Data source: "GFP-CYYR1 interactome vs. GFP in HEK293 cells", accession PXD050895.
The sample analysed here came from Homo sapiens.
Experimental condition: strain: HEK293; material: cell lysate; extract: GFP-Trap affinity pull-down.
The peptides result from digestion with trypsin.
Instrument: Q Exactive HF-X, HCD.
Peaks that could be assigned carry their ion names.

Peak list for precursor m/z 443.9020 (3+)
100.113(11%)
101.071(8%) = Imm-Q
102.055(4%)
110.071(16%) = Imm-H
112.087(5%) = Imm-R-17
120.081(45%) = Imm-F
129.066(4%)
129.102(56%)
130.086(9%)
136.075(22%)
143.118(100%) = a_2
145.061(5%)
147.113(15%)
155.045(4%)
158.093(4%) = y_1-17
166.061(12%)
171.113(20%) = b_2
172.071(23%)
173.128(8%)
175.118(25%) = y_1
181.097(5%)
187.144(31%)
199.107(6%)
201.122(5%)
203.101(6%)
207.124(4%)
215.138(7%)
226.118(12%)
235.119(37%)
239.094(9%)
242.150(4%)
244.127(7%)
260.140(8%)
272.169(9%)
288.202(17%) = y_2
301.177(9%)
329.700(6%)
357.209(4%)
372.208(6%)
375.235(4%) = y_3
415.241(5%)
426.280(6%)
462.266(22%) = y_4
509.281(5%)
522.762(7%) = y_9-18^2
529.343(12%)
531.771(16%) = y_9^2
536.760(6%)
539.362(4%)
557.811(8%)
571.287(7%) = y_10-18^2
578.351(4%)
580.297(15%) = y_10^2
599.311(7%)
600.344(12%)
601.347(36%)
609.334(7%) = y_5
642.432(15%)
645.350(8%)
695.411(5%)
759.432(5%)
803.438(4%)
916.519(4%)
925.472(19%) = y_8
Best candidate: GIPHSQTFSSIR, 0.99
PTMs: none | Monoisotopic mass: 1328.6837 Da | Intensity explained: 41% | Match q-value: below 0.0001 | Species: Homo sapiens | Residues the ladder does not order: G1-I2, S5-T7